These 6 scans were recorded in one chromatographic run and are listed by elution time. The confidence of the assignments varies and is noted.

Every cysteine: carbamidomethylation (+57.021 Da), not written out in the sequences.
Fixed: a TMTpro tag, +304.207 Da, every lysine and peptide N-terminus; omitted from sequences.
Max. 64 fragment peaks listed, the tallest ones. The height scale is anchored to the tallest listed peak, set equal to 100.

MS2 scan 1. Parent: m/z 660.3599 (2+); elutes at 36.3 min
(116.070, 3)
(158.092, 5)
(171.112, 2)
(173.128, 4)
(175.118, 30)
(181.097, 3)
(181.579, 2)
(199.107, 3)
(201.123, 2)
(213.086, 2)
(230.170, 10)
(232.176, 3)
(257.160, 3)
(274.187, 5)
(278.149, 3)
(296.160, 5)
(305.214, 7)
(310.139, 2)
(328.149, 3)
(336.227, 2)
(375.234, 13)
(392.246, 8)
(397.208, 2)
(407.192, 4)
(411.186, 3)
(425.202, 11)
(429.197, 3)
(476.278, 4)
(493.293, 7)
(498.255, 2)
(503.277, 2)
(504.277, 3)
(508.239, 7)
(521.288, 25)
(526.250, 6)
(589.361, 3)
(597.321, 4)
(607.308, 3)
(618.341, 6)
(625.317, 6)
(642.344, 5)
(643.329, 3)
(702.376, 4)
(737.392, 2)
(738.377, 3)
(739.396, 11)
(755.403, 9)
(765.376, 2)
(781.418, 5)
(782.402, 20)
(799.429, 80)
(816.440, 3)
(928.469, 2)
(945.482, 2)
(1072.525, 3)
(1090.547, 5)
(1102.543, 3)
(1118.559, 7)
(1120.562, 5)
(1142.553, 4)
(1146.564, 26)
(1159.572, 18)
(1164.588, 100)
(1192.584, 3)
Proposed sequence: SEPPTETVR, probability 0.99
Fragment ions:
158.09,y(1)-NH3
171.11,int PT-CO
173.13,int TV-CO
175.12,y(1)
181.10,int PT-H2O
199.11,int PT
201.12,int TV
257.16,y(2)-NH3
274.19,y(2)
278.15,int PPT-H2O
296.16,int PPT
305.21,cleaved tag
310.14,int PTE-H2O
328.15,int PTE
375.23,y(3)
392.25,b(1)
425.20,int EPPT
429.20,int PTET
493.29,a(2)
503.28,b(2)-H2O
504.28,y(4)
521.29,b(2)
526.25,int PPTET
618.34,b(3)
625.32,int PPTETV
702.38,y(6)
781.42,y(7)-H2O
782.40,y(7)-NH3
799.43,y(7)
816.44,b(5)
928.47,y(8)
945.48,b(6)

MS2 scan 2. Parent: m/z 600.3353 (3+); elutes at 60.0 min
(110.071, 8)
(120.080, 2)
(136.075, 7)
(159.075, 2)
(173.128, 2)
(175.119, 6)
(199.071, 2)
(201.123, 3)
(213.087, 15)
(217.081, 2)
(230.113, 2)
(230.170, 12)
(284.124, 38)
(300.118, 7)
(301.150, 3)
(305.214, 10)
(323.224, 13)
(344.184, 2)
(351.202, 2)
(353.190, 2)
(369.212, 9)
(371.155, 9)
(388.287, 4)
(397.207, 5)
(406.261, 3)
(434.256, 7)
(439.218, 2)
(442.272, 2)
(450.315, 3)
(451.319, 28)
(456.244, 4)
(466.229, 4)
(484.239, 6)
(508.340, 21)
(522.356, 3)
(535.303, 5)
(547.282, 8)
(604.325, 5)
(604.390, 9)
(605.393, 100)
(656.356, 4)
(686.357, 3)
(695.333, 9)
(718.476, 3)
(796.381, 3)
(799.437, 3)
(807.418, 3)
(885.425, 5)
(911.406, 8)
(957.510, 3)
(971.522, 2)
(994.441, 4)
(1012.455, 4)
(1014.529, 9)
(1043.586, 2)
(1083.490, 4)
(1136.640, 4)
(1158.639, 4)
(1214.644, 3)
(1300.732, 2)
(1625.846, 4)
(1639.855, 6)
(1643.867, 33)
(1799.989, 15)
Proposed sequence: no peptide assigned

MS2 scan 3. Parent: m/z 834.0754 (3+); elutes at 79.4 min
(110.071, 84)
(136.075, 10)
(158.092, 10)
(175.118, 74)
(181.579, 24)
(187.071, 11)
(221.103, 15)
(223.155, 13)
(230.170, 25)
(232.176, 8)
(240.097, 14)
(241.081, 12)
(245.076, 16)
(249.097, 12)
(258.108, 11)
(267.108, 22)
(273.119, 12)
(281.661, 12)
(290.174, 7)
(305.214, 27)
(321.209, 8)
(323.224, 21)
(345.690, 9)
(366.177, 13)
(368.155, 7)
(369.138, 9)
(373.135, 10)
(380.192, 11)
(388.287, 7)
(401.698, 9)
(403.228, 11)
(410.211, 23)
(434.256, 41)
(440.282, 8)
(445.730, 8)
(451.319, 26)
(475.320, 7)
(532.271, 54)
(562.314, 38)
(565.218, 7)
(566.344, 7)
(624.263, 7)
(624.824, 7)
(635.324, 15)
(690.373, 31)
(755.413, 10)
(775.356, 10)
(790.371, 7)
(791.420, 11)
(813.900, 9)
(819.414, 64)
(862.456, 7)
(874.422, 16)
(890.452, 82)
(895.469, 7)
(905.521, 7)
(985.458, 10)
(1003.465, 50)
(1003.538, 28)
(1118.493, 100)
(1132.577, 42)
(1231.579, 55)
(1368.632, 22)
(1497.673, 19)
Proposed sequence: EQQEAIEHIDEVQN(deam)EIDR, probability 0.98
Fragment ions:
110.07,immonium H
158.09,y(1)-NH3
175.12,y(1)
240.10,int QE-H2O
245.08,int DE
249.10,int EH-H2O
258.11,int QE
267.11,int EH
273.12,y(2)-NH3
305.21,cleaved tag
366.18,int HID
373.14,int QN(deam)E
380.19,int IEH
403.23,y(3)
434.26,b(1)
532.27,y(4)
562.31,b(2)
635.32,b(8)²⁺
690.37,b(3)
775.36,y(6)
791.42,a(4)
813.90,b(11)²⁺
819.41,b(4)
862.46,a(5)
874.42,y(7)
890.45,b(5)
985.46,y(8)-H2O
1003.47,y(8)
1003.54,b(6)
1118.49,y(9)
1132.58,b(7)
1231.58,y(10)
1368.63,y(11)
1497.67,y(12)

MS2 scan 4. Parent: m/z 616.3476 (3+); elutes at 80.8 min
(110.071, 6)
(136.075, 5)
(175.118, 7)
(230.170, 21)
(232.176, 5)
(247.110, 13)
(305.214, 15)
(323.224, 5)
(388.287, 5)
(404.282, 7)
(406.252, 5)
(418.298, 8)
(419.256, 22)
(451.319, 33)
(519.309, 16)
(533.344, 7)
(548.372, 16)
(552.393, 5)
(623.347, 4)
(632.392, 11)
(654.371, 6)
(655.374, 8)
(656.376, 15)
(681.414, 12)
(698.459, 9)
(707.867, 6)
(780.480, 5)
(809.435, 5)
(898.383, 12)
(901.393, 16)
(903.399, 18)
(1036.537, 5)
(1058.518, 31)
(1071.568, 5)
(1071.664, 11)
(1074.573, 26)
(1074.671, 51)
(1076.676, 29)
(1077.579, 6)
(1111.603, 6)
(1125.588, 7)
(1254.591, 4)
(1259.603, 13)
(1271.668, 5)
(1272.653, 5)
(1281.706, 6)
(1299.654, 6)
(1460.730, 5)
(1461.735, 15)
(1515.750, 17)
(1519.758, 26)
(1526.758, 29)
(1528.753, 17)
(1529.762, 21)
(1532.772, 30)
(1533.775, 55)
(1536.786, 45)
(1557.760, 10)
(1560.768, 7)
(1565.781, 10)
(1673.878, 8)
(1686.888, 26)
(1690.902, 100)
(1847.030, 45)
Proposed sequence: NFGIGQDIQPK and a sodium ion in place of a proton (+21.982 Da), position not fixed by the fragments, probability 0.40
Fragment ions:
305.21,cleaved tag
419.26,b(1)
451.32,y(1)
548.37,y(2)
623.35,b(3)
1058.52,b(7)
1111.60,y(7)
1271.67,a(9)
1281.71,y(9)
1299.65,b(9)
1847.03,precursor

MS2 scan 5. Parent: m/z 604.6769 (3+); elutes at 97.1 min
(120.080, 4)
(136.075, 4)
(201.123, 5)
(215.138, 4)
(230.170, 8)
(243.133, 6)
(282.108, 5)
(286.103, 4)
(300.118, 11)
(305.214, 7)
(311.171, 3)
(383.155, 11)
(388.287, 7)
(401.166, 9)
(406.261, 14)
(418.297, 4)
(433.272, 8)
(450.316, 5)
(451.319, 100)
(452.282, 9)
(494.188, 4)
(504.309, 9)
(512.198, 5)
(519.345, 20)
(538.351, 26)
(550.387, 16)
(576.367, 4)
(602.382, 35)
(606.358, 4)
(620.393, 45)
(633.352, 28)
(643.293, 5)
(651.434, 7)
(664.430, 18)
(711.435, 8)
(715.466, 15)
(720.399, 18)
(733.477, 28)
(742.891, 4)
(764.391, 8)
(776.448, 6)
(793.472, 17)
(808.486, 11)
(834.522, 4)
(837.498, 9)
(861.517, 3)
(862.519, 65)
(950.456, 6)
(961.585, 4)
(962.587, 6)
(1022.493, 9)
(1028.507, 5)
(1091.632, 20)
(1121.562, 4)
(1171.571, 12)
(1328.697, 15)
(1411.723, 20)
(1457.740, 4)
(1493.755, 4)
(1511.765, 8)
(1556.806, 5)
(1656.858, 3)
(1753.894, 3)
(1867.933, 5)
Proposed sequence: FPGNPWPPYK as its M+1 isotope, probability 0.99
Fragment ions:
120.08,immonium F
136.08,immonium Y
305.21,cleaved tag
451.32,y(1)
452.28,b(1)
606.36,b(3)
711.44,y(3)
720.40,b(4)
808.49,y(4)

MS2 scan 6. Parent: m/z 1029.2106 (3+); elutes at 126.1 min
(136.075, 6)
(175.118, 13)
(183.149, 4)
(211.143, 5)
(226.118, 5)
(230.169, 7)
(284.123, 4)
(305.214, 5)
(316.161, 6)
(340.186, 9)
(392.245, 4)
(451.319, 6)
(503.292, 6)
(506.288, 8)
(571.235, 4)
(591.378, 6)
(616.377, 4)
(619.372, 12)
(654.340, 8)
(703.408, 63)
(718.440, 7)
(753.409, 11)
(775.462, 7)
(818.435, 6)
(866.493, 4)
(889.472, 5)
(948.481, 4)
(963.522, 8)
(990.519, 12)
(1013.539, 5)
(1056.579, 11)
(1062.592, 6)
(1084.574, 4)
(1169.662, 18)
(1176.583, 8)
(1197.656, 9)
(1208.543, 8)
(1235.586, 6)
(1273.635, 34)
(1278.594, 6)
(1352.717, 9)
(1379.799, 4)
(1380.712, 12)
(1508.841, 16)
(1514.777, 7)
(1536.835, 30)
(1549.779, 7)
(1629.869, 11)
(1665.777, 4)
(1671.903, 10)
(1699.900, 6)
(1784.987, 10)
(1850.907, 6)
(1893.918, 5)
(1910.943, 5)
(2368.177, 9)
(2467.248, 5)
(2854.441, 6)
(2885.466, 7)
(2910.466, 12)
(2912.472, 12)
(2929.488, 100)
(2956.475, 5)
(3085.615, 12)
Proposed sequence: SNLVGMGVIPLEYLPGETADSLGLTGR with a sodium ion in place of a proton (+21.982 Da); the site is not settled, probability 0.90
Fragment ions:
136.08,immonium Y
175.12,y(1)
183.15,int IP-CO
211.14,int IP
284.12,int PGE
305.21,cleaved tag
316.16,y(3)-NH3
392.25,b(1)
503.29,y(5)
506.29,b(2)
571.24,int PGETAD
591.38,a(3)
616.38,y(6)
619.37,b(3)
703.41,y(7)
718.44,b(4)
775.46,b(5)
818.44,y(8)
889.47,y(9)
963.52,b(7)
990.52,y(10)
1062.59,b(8)
1176.58,y(12)
1273.64,y(13)
1508.84,a(12)
1536.84,b(12)
1549.78,y(15)
1671.90,a(13)
1699.90,b(13)
1893.92,y(18)-NH3
1910.94,y(18)
2368.18,y(23)
2467.25,y(24)
3085.62,precursor

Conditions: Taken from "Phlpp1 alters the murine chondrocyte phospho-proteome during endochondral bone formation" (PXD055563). The origin of the sample is Mus musculus. Sample conditions: material: chondrocytes; extract: total protein (unenriched); fraction: 10. The digest was prepared with trypsin. Instrument = Orbitrap Fusion Lumos.